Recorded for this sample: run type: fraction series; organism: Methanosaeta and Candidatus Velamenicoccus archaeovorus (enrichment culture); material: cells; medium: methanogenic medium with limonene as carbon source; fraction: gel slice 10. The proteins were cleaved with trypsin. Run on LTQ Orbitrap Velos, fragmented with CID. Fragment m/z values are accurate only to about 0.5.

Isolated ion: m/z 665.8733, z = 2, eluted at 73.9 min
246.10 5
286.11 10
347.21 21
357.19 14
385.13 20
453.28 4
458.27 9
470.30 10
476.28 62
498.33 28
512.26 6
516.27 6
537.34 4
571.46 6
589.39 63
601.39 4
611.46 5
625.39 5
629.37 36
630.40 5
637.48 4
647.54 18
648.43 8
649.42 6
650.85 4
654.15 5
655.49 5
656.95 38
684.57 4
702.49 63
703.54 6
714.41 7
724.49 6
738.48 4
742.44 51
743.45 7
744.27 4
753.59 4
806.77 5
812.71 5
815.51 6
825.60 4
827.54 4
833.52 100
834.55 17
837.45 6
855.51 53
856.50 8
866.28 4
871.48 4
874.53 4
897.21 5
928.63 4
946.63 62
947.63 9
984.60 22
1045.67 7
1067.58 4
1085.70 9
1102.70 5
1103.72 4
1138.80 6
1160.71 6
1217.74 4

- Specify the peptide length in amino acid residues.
  It has 12 residues.

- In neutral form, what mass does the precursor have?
  The calculation (m/z − 1.00728) × 2 returns 1329.732 Da.

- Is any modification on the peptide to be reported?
  The answer is no.

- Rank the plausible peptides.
  IGDVLMLLETAR
Confidence: 99%

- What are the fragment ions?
  246.10,y2
347.21,y3
476.28,y4
589.39,y5
702.49,y6
833.52,y7
946.63,y8
1045.67,y9
1160.71,y10
1217.74,y11
286.11,b3
385.13,b4
498.33,b5
629.37,b6
742.44,b7
855.51,b8
984.60,b9
1085.70,b10
458.27,y4-H2O
815.51,y7-H2O
928.63,y8-H2O
611.46,b6-H2O
724.49,b7-H2O
837.45,b8-H2O
1067.58,b10-H2O
1138.80,b11-H2O
357.19,a4
470.30,a5
601.39,a6
714.41,a7
827.54,a8
656.95,precursor-H2O^2+
630.40,b6 M+1
703.54,y6 M+1
743.45,b7 M+1
834.55,y7 M+1
856.50,b8 M+1
947.63,y8 M+1

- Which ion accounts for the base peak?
  m/z 833.52 is identified as y7, representing the last 7 residues (MLLETAR), charge 1+.

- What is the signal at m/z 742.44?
  The ion b7 gives the peak at m/z 742.44; it corresponds to the first 7 residues (IGDVLML), charge 1+.

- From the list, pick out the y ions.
  y2, y3, y4, y5, y6, y7, y8, y9, y10 and y11.